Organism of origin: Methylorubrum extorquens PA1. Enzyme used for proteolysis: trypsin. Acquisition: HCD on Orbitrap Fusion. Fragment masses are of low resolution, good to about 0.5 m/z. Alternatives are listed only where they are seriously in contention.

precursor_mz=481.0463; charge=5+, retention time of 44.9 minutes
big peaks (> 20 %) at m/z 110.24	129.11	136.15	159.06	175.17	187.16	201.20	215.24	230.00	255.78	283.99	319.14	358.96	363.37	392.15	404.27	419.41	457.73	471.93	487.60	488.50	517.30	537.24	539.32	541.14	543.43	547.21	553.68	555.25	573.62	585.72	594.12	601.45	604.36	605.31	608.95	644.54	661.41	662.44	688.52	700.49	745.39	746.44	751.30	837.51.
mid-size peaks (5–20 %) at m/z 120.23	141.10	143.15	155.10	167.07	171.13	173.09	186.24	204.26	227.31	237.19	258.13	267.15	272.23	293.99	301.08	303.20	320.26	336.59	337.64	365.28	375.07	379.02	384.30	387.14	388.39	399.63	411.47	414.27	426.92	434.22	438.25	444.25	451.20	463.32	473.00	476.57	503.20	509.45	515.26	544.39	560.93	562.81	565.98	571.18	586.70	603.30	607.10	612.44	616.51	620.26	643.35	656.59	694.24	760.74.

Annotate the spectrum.
175.17 = y1 +R | 601.45 = y5 | 700.49 = y6 +V | 837.51 = y7 +H | 594.12 = y10^2 +IVH | 644.54 = y11^2 +T | 694.24 = y12^2 +V | 187.16 = b2 +EG | 110.24 = imm. H | 136.15 = imm. Y

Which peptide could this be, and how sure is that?
#1 EGDLYDAHNVTIVHHVNQALR [99%]